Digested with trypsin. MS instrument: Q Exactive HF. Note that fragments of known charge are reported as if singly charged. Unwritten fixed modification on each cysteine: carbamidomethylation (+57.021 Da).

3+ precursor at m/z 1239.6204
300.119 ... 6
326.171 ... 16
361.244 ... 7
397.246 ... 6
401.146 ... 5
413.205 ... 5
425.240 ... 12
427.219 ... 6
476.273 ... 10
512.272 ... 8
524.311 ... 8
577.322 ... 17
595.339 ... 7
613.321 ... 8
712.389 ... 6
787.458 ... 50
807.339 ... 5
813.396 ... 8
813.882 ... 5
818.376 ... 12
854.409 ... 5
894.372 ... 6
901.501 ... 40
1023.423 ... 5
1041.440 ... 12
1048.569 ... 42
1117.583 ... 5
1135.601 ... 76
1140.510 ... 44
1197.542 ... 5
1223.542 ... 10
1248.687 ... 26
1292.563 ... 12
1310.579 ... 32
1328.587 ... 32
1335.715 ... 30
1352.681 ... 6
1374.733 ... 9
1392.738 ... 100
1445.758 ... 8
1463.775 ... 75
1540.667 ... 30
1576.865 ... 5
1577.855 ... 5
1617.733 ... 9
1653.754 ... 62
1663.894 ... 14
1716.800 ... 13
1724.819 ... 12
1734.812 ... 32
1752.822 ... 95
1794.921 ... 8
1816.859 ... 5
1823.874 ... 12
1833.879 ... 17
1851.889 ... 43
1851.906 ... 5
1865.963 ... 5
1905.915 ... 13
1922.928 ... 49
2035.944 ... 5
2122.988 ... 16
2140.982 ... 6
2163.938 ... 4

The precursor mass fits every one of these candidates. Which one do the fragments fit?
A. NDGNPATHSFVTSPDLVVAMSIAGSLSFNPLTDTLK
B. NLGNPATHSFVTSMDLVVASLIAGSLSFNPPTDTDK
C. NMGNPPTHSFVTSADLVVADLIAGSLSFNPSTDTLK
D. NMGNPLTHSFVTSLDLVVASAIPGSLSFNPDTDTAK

Selected: A, NDGNPATHSFVTSPDLVVAMSIAGSLSFNPLTDTLK.

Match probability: 0.99
Fragment assignments: 300.12 -> int(SPD) | 326.17 -> int(PDL) | 361.24 -> y3 | 401.15 -> b4 | 413.21 -> int(SPDL) | 425.24 -> int(PDLV) | 427.22 -> int(PLTD) | 476.27 -> y4 | 524.31 -> int(PDLVV) | 577.32 -> y5 | 787.46 -> y7 | 807.34 -> b8 | 818.38 -> b16-H2O^2 | 894.37 -> b9 | 901.50 -> y8 | 1023.42 -> b10-H2O | 1041.44 -> b10 | 1048.57 -> y9 | 1117.58 -> y10-H2O | 1135.60 -> y10 | 1140.51 -> b11 | 1223.54 -> b12-H2O | 1248.69 -> y11 | 1310.58 -> b13-H2O | 1328.59 -> b13 | 1335.72 -> y12 | 1374.73 -> y13-H2O | 1392.74 -> y13 | 1445.76 -> y14-H2O | 1463.78 -> y14 | 1540.67 -> b15 | 1576.87 -> y15 | 1577.86 -> y15 isotope | 1653.75 -> b16 | 1663.89 -> y16 | 1724.82 -> a17 | 1734.81 -> b17-H2O | 1752.82 -> b17 | 1794.92 -> y17 | 1833.88 -> b18-H2O | 1851.89 -> b18 | 1865.96 -> y18 | 1905.92 -> b19-NH3 | 1922.93 -> b19 | 2035.94 -> b20-H2O | 2122.99 -> b21-H2O | 2140.98 -> b21